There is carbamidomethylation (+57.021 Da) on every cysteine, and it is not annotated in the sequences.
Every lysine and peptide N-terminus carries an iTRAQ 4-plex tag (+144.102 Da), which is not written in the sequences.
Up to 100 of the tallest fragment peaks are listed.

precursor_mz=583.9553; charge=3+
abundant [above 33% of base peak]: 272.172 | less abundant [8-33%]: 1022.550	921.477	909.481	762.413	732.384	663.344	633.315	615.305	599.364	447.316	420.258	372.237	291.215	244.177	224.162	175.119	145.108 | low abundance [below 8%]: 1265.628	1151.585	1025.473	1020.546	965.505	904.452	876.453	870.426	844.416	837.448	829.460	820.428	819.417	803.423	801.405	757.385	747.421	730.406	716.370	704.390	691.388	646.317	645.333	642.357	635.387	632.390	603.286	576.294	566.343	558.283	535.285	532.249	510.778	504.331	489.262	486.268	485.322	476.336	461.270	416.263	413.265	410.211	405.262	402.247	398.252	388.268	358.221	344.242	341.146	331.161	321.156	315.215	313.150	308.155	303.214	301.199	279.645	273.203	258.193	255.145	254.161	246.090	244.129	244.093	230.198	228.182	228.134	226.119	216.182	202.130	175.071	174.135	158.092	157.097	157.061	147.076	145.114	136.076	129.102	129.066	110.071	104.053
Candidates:
- VNMSGVSSSN[Deamidated]GVVDPR [confident]
Modifications: deamidation on N10
Molecular formula: C68[13C]3H120N21[15N]O27S
Calculated monoisotopic mass: 1748.8485 Da
Precursor mass error: -2.5 ppm
Explained intensity: 47%
Precursor neutral mass: 1748.844 Da
Order not fixed by the main ion series: G11-V12, V13-D14
Peak assignments:
mz,ion
175.119,y1
272.172,y2
486.268,y4
642.357,y6
757.385,y7
844.416,y8
244.177,b1
358.221,b2
489.262,b3
576.294,b4
633.315,b5
732.384,b6
819.417,b7
158.092,y1-NH3
254.161,y2-H2O
255.145,y2-NH3
558.283,b4-H2O
615.305,b5-H2O
801.405,b7-H2O
216.182,a1
461.270,a3
704.390,a6
129.102,internal-GV-CO
147.076,internal-SS-CO
157.061,internal-SS-H2O
157.097,internal-GV
175.071,internal-SS
226.119,internal-SGV-H2O
244.129,internal-SGV
246.090,internal-NM
331.161,internal-SGVS
104.053,M immonium
145.108,intact tag

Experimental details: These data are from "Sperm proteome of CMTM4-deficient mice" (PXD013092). This sample is of Mus musculus origin. Conditions of this sample: material: sperm; itraq mix: Cmtm4 knockout and wild type. The proteins underwent trypsin digestion. Measured on Q Exactive.